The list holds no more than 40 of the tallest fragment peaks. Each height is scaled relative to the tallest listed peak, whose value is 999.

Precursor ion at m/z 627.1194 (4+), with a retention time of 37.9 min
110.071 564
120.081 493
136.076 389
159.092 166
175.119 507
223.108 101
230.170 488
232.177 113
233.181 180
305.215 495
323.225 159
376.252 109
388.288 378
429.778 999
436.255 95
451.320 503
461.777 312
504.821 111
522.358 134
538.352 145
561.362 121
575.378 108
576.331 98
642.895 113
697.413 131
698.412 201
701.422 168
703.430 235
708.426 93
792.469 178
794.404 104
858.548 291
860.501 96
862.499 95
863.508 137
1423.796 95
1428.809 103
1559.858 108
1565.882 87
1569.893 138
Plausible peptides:
- (tmtpro)-AAEK(tmtpro)LYLADPM(ox)K(tmtpro)AR - 99%
Calculated monoisotopic mass: 2504.4607 Da
Intensity explained: 41%
Cleavages seen: 7 of 13
From protein: Signal recognition particle 9 kDa protein (SRP9, P49458)
Species: Homo sapiens
Observed mass: 2504.448 Da
Order not shown by the fragments: A2-E3, L7-D9, P10-A13
Labelled peaks:
mz,ion
136.076,Y immonium
175.119,y1
305.215,intact tag
376.252,b1
429.778,y5-CH4SO(2+)
461.777,y5(2+)
504.821,b4(2+)
561.362,b5(2+)
576.331,b3
642.895,b6(2+)
792.469,b9(2+)
858.548,y5-CH4SO

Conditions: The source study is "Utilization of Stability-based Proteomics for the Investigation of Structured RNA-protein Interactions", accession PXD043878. The origin of the sample is Homo sapiens. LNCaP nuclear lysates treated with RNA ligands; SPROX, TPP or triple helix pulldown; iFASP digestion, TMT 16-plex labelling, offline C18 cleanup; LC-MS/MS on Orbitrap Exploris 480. Experimental condition: strain: LNCaP; material: nuclear lysate. Proteolysis was carried out with trypsin. Which instrument and fragmentation? Orbitrap Exploris 480 and HCD.